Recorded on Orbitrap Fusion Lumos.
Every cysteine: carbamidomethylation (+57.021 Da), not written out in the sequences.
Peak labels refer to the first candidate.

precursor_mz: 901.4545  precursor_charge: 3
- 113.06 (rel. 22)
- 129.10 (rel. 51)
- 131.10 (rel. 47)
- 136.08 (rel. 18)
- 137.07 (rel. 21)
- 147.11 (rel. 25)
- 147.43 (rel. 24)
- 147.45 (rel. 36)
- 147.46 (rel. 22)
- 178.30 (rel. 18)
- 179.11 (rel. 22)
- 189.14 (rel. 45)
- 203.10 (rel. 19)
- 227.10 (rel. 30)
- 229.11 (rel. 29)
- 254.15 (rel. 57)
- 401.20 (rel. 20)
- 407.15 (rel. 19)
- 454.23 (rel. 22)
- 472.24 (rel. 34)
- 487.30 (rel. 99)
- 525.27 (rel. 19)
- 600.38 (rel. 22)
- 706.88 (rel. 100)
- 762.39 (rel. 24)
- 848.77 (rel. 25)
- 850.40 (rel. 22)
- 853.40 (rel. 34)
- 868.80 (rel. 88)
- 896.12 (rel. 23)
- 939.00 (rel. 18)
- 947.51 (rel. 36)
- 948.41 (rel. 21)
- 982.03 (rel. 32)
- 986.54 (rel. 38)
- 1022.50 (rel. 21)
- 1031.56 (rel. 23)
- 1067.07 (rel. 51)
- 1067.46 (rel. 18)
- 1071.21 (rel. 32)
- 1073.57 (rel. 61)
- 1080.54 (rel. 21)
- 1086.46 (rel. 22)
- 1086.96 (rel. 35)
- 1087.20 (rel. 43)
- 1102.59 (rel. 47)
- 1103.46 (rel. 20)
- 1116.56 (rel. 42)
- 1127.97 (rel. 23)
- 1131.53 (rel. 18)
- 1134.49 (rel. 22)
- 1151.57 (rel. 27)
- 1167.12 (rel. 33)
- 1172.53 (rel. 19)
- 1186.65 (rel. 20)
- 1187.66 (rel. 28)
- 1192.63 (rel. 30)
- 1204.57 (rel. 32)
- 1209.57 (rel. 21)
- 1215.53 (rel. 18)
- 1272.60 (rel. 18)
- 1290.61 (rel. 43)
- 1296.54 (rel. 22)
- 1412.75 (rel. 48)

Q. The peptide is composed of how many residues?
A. Number of residues: 25.

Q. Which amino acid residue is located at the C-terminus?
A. The residue is lysine (K).

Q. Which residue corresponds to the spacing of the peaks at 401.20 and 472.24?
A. Gap of 71.04 observed, consistent with residue mass 71.04 for alanine (A).

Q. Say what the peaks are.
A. 129.10 [y1-H2O]; 147.11 [y1]; 227.10 [internal PE]; 254.15 [b3-H2O]; 401.20 [b4]; 454.23 [b5-H2O]; 472.24 [b5]; 487.30 [y4]; 525.27 [b6-H2O]; 600.38 [y5]; 706.88 [y13++]; 762.39 [y14-NH3++]; 848.77 [y23+++]; 850.40 [b16-NH3++]; 868.80 [precursor-H3PO4+++]; 947.51 [y17++]; 982.03 [y18-H3PO4++]; 986.54 [y9]; 1022.50 [y18-NH3++]; 1031.56 [y19-H3PO4++]; 1067.07 [y20-H3PO4++]; 1073.57 [y10]; 1080.54 [y19++]; 1102.59 [y21-H3PO4++]; 1151.57 [y21++]; 1167.12 [y22-H3PO4++]; 1186.65 [y11]; 1187.66 [y11 13C]; 1192.63 [b12-H3PO4]; 1290.61 [b12]; 1412.75 [y13]

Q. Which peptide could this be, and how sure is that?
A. ASIEAAVS[Phospho]PQKQPELSGNSQLPSRK 99%